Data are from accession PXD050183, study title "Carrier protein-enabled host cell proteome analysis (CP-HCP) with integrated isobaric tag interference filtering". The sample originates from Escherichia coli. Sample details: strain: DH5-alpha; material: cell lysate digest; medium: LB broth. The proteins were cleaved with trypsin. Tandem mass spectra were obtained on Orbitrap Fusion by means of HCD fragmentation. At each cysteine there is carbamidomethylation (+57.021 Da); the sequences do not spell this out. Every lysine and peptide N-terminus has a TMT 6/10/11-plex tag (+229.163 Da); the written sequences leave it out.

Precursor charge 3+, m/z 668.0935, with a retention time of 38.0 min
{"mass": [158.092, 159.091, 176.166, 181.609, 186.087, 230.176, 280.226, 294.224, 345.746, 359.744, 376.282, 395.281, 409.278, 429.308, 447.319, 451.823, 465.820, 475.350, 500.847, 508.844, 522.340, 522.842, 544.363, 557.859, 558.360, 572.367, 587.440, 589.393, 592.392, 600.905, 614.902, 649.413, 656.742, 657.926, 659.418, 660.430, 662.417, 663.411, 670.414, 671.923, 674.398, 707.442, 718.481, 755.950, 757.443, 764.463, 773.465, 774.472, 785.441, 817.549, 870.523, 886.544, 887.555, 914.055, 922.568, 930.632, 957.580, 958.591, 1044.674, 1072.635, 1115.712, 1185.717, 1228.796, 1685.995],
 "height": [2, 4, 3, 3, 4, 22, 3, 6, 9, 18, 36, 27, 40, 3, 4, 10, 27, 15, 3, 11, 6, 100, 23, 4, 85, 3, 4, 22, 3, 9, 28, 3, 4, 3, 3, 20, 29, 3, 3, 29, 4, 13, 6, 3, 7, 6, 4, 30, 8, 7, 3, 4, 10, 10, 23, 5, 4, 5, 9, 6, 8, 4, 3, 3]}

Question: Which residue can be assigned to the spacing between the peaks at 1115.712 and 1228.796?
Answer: For a gap of 113.084, the match is leucine or isoleucine (L/I), with residue mass 113.084.

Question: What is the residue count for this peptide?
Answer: The peptide is 12 residues long.

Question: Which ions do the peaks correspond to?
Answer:
  158.092 int(NA-CO)
  186.087 int(NA)
  294.224 b1++
  359.744 b2++
  376.282 y1
  409.278 b3++
  465.820 b4++
  475.350 y2
  522.842 b5++
  558.360 b6++
  572.367 y3-NH3
  587.440 b1
  589.393 y3
  614.902 b7++
  660.430 y4
  662.417 parent-NH3+++
  663.411 b8-NH3++
  671.923 b8++
  707.442 b9++
  718.481 b2
  755.950 b10-NH3++
  757.443 y5-NH3
  764.463 b10++
  774.472 y5
  817.549 b3
  870.523 y6-NH3
  887.555 y6
  930.632 b4
  958.591 y7
  1044.674 b5
  1072.635 y8
  1115.712 b6
  1185.717 y9
  1228.796 b7

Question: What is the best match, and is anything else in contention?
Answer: KMVINALNANVK
Assignment confidence: confident
Other contenders: none

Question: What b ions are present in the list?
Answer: b1, b2, b3, b4, b5, b6, b7, b8, b9 and b10.

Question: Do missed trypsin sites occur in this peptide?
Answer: Uncut after K1; total 1.

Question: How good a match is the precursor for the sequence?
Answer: m/z (calc) = 668.0865; error = +10.4 ppm.

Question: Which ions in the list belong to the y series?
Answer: y1, y2, y3, y4, y5, y6, y7, y8 and y9.